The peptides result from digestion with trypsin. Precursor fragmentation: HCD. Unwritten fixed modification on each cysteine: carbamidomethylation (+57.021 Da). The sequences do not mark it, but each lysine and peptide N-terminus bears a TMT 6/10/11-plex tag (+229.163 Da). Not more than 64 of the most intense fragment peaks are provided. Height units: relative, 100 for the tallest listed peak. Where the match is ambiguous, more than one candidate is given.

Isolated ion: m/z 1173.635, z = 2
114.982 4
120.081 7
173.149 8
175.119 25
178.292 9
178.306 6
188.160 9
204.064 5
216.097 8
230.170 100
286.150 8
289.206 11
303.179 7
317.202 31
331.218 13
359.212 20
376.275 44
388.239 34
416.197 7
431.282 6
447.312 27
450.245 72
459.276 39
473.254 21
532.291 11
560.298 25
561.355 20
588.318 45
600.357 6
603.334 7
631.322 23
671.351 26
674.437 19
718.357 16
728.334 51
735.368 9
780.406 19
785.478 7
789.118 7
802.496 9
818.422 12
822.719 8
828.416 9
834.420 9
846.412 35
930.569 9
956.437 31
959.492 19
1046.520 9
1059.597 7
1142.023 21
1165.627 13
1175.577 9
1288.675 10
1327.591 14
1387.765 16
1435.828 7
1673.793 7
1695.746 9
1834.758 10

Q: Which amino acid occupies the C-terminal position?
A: Lysine, K.

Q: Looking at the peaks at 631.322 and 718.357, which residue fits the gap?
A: The gap is 87.035, which matches serine (S), residue mass 87.032.

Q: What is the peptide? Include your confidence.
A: ENSASQISQLEQQLNAK
Match probability: 99%

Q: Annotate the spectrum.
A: {"230.170": "intact tag", "331.218": "a1", "359.212": "b1", "376.275": "y1", "447.312": "y2", "473.254": "b2", "532.291": "a3", "561.355": "y3", "631.322": "b4", "674.437": "y4", "718.357": "b5", "785.478": "y5-17", "802.496": "y5", "818.422": "a6", "846.412": "b6", "959.492": "b7", "1046.520": "b8", "1059.597": "y7", "1387.765": "y10"}